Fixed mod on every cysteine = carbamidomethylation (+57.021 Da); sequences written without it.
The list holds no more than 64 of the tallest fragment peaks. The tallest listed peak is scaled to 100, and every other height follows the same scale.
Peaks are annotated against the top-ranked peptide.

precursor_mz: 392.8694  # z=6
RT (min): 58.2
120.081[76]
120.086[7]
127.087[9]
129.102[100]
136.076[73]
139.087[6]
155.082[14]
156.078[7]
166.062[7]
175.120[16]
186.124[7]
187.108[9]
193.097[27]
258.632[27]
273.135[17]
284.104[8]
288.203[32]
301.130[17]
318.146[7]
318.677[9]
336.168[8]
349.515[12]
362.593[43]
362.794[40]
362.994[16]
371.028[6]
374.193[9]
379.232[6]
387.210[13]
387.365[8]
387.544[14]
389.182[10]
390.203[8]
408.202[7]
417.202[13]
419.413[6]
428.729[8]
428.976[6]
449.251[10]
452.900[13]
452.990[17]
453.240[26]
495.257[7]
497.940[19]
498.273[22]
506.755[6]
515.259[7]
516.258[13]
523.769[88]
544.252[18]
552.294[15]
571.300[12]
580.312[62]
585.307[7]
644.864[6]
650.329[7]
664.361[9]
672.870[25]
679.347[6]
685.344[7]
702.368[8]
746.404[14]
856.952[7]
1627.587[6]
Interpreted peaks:
175.12	y1 +R
288.20	y2 +L
702.37	y5 +NYH
495.26	y7²⁺ +MR
523.77	y8²⁺ +G
349.52	y8³⁺
580.31	y9²⁺ +L
387.21	y9³⁺
672.87	y11²⁺ +GK
746.40	y12²⁺ +F
497.94	y12³⁺
552.29	y13³⁺ +Y
571.30	y14³⁺ +G
544.25	b4
685.34	y5-NH3
515.26	y8-NH3²⁺
664.36	y11-NH3²⁺
389.18	b3-H2O
516.26	a4
127.09	internal PG-CO
155.08	internal PG
186.12	internal GK
273.14	internal YH-CO
301.13	internal YH
318.15	internal PGY
650.33	internal PGYFGK
120.08	F immonium
136.08	Y immonium
387.54	y9³⁺ M+1
498.27	y12³⁺ M+1
Sequence: DKYHPGYFGKLGMRNYHLR [very strong, 99%]
PTMs: none
Share of listed intensity explained: 57%
Backbone bonds with an ion: 11 of 18
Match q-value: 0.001
Protein: Large ribosomal subunit protein uL15 (LOC113508582, A0A7E5X521)

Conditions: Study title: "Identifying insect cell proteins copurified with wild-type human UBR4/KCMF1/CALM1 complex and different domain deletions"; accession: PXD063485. The specimen is from Trichoplusia ni. Sample conditions: strain: High Five cells; material: purified recombinant human UBR4/KCMF1/CALM1 complex with copurified insect proteins; extract: HisTrap affinity and size-exclusion purification. The protease here was Asp-N. Fragmentation: HCD; instrument: Orbitrap Exploris 480.